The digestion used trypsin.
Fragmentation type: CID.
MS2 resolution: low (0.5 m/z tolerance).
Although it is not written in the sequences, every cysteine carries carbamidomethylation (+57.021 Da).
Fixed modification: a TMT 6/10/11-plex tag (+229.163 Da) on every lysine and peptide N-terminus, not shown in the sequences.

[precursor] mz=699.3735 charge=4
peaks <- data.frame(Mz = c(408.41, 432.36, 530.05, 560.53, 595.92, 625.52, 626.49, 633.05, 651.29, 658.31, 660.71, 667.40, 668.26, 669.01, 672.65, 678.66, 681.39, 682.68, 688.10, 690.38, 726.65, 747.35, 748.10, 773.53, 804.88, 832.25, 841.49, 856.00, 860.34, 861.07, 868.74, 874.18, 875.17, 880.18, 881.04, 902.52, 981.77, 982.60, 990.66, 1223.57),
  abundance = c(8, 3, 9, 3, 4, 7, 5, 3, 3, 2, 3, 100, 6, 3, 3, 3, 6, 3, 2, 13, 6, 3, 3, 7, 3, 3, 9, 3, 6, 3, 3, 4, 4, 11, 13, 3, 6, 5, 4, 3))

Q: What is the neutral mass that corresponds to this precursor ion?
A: 2793.465 Da, the result of (m/z minus 1.00728) times 4.

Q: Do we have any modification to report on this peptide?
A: None.

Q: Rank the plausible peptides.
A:
1. LKDQDQDEDEEEKEK (confident, 99%)

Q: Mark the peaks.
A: 408.41 b3^2, 530.05 b5^2, 625.52 y6^2, 651.29 b7^2, 672.65 a2, 747.35 y8^2, 773.53 b9^2, 804.88 y9^2, 902.52 b11^2, 990.66 y12^2

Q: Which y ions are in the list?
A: y6, y8, y9 and y12.

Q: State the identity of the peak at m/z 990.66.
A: At m/z 990.66: y12^2, corresponding to the last 12 residues (QDQDEDEEEKEK), charge 2+.